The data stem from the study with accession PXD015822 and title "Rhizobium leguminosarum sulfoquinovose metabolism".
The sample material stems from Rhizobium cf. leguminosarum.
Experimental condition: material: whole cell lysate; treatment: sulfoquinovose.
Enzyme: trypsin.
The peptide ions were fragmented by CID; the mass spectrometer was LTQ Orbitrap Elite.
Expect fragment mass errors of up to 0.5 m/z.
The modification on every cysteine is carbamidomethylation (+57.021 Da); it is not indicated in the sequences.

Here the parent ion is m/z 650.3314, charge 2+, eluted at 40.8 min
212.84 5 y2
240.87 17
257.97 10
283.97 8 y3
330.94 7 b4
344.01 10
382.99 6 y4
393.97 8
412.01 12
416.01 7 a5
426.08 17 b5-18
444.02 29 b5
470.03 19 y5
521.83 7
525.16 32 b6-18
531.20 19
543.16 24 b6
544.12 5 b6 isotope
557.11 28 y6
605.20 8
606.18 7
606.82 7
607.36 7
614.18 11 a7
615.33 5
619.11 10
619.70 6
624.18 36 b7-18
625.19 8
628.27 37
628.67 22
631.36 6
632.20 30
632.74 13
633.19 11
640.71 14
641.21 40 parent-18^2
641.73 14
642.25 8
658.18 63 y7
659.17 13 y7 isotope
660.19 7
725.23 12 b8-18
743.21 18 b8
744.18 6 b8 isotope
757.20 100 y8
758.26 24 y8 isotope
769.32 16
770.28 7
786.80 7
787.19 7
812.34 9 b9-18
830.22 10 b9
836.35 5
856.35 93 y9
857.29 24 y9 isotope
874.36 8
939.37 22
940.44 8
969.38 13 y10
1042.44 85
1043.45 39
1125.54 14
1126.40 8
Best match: GTGDIVVTSSVAGH, probability 99%
Bond coverage: 9 of 13 | Precursor neutral mass: 1298.648 Da | Residues whose order the peaks leave open: G1-D4, G13-H14